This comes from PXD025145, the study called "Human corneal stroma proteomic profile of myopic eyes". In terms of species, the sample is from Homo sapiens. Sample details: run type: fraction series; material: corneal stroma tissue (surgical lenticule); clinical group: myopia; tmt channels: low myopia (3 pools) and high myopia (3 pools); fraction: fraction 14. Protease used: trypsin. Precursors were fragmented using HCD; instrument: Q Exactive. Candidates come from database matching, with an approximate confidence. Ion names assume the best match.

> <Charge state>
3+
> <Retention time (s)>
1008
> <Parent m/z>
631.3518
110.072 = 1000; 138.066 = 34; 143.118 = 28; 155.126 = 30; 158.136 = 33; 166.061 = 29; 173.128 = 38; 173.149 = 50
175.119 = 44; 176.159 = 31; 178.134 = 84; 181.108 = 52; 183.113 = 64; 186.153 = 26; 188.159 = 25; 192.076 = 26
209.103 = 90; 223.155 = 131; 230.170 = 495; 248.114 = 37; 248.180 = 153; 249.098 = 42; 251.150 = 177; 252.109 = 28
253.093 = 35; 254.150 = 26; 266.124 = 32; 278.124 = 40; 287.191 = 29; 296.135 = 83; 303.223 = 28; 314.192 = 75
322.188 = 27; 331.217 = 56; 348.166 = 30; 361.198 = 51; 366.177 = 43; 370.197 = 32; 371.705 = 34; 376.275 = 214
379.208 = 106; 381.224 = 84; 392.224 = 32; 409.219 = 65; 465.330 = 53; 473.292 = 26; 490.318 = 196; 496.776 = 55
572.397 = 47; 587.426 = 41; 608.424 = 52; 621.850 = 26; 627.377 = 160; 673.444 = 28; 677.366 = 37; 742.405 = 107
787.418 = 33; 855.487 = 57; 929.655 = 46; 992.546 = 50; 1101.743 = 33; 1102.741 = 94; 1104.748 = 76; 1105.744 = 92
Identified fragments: {"376.275": "y1+ +K[TMT6plex]", "490.318": "y2+ +N", "627.377": "y3+ +H", "314.192": "y3++", "742.405": "y4+ +D", "371.705": "y4++", "855.487": "y5+ +L", "992.546": "y6+ +H", "496.776": "y6++", "621.850": "y8++ +HL", "409.219": "b4+", "787.418": "b7+ +LQH", "473.292": "y2-NH3+", "677.366": "y9-NH3++", "183.113": "b2-H2O+", "254.150": "b3-H2O+", "173.128": "a2+", "381.224": "a4+", "181.108": "AH-CO internal", "209.103": "AH internal", "223.155": "HL-CO internal", "251.150": "HL internal", "252.109": "HN internal", "253.093": "DH internal", "266.124": "QH internal", "278.124": "SAH-H2O internal", "296.135": "SAH internal", "322.188": "AHL internal", "366.177": "HLD internal", "379.208": "HLQ internal", "110.072": "imm(H)", "230.170": "cleaved tag"}
Best match: ISAHLQHLHLDHNK[TMT6plex]
Confidence: almost certain
Mods: a TMT 6/10/11-plex tag on K14
Protein: Keratocan (KERA, O60938)